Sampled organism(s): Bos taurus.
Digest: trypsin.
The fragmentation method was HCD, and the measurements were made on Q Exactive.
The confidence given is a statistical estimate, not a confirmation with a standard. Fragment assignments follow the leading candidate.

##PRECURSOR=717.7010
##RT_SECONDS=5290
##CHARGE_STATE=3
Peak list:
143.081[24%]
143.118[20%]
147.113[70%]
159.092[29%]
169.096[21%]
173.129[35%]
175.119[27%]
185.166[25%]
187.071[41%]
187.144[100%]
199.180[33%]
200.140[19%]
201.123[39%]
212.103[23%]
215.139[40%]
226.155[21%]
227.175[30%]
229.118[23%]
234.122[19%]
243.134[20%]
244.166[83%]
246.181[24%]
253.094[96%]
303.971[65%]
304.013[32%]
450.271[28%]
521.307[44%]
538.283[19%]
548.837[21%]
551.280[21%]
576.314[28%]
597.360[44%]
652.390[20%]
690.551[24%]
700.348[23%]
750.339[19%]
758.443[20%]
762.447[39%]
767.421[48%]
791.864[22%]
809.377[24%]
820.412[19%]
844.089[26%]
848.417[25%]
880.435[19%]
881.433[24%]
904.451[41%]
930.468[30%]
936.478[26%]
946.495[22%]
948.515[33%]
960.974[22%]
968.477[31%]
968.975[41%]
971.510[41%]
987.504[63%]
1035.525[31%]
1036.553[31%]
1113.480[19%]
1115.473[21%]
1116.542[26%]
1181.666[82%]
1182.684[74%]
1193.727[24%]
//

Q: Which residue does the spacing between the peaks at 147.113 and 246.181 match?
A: That is a gap of 99.068, so it matches valine (V) (residue mass 99.068).

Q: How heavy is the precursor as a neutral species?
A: M = (m/z − 1.00728) × 3 = 2150.081 Da.

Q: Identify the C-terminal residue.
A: Lysine, symbol K.

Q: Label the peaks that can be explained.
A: y1 147.113, imm. W 159.092, y2 246.181, y4 450.271, y5 521.307, b5 652.390, y7 762.447, b6 767.421, b7 930.468, y9 948.515, b8 987.504, b9 1116.542

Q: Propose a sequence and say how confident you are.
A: RPWLVDYGESGEQIAGFVK
Confidence: secure, 99%

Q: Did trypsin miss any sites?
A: Count: 0.